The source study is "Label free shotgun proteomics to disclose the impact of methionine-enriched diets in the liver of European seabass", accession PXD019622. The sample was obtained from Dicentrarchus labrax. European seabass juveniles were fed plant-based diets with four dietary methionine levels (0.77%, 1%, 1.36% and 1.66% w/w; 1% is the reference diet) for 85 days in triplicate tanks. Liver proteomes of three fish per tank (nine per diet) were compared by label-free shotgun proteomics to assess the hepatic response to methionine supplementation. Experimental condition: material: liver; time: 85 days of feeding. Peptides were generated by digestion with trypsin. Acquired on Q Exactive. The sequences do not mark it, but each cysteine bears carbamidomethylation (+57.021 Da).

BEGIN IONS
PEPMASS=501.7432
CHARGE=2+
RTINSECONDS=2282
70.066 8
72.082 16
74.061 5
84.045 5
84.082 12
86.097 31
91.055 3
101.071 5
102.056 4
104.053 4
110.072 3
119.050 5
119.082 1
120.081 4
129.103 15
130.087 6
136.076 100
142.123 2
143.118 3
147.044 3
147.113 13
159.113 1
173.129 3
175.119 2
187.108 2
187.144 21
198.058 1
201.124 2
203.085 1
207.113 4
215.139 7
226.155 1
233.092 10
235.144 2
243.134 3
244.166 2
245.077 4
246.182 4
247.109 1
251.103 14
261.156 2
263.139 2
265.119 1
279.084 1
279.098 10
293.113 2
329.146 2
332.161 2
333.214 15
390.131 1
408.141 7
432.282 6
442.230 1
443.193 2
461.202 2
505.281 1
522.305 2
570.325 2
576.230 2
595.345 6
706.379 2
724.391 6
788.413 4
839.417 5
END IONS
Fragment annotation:
72.082,imm. V
84.045,imm. E-H2O
84.082,imm. K-NH3
102.056,imm. E
129.103,y1-H2O
130.087,y1-NH3
136.076,imm. Y
147.113,y1
159.113,int. VS-CO
187.108,int. VS
235.144,int. YV-CO
245.077,int. DE
246.182,y2
251.103,a2
263.139,int. YV
265.119,int. EY-CO
279.098,b2
293.113,int. EY
333.214,y3
390.131,b3-H2O
408.141,b3
432.282,y4
595.345,y5
706.379,y6-H2O
724.391,y6
839.417,y7
Rank 1: YDEYVSVK 99%
Modified residues: none
Calculated monoisotopic mass: 1001.4706 Da
Error: +1.3 ppm
Explained intensity: 62%
Bonds covered: 7 of 7
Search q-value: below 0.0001
Protein: Programmed cell death 6-interacting protein (pdcd6ip, A0A8P4KID1)
Residues: 295-302